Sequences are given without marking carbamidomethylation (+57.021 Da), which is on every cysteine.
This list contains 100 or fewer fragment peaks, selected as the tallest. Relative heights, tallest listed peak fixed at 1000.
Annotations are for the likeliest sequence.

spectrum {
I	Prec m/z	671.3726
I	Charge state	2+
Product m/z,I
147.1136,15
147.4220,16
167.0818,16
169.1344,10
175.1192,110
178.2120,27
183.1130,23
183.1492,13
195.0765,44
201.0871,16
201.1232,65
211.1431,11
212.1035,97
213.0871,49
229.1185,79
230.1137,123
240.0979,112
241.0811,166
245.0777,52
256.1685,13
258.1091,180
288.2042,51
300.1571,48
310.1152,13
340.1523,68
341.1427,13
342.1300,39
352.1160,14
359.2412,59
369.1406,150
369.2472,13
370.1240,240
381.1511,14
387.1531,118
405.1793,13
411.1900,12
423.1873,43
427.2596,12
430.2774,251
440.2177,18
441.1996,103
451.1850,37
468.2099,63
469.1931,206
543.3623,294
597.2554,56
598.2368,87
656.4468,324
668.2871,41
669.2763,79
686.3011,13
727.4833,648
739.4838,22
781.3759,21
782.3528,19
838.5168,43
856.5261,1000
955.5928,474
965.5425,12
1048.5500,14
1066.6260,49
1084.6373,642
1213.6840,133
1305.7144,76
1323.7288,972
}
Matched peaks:
- y1, 175.1192
- y2, 288.2042
- y3, 359.2412
- y4, 430.2774
- y5, 543.3623
- y6, 656.4468
- y7, 727.4833
- y8, 856.5261
- y9, 955.5928
- y10, 1084.6373
- y11, 1213.6840
- b2, 258.1091
- b3, 387.1531
- b6, 686.3011
- y8-H2O, 838.5168
- y10-H2O, 1066.6260
- b2-H2O, 240.0979
- b2-NH3, 241.0811
- b3-H2O, 369.1406
- b3-NH3, 370.1240
- b4-H2O, 468.2099
- b4-NH3, 469.1931
- b5-H2O, 597.2554
- b5-NH3, 598.2368
- b6-H2O, 668.2871
- b6-NH3, 669.2763
- b7-H2O, 781.3759
- b7-NH3, 782.3528
- a2, 230.1137
- int. EA, 201.0871
- int. EV-CO, 201.1232
- int. EV, 229.1185
- int. IAA, 256.1685
- int. VEA, 300.1571
- int. ALIA, 369.2472
Putative IDs:
- QEEVEALIAALR	confident
Modifications: none | Neutral mass: 1340.731 Da | Order taken from the database: none

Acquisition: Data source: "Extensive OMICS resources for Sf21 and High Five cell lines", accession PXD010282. Organisms in this study: Spodoptera frugiperda and Trichoplusia ni. Recorded for this sample: strain: High Five; material: cells; extract: tryptic peptides, high pH reversed-phase prefractionated; method: MaxQuant Andromeda peak list, HCD FTMS. The digesting enzyme was trypsin. Peaks come from MaxQuant's processed lists, in which most multiply charged fragments are given as 1+.